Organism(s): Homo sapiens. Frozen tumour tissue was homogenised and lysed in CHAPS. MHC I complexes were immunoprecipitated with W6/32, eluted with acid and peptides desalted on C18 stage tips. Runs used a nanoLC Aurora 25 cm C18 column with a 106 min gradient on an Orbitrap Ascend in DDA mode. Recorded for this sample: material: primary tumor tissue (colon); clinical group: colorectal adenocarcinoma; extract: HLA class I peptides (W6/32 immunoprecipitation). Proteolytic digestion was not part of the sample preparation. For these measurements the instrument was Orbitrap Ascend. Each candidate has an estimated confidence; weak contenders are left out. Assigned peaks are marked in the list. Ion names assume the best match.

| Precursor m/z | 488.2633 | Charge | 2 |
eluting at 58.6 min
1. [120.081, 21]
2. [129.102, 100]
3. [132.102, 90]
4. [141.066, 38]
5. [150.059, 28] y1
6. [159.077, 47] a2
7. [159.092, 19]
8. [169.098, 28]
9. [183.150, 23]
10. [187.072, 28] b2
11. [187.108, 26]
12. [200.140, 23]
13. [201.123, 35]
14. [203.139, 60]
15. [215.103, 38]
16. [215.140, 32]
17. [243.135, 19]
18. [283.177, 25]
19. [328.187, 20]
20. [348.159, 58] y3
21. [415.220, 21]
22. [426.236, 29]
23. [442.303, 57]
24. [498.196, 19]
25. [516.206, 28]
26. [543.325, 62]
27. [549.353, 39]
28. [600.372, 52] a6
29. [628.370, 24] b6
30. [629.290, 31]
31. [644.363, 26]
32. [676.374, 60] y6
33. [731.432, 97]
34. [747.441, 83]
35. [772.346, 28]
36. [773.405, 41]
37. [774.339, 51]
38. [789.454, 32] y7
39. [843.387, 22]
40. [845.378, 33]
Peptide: GELTKVPTM - very high, 99%
PTMs: none
Molecular formula: C42H74N10O14S
Calculated mass: 974.5107 Da
Mass error: +1.4 ppm
Protein's organism: Homo sapiens
Precursor neutral mass: 974.512 Da
Order not fixed by the main ion series: G1-E2, T4-V6, P7-T8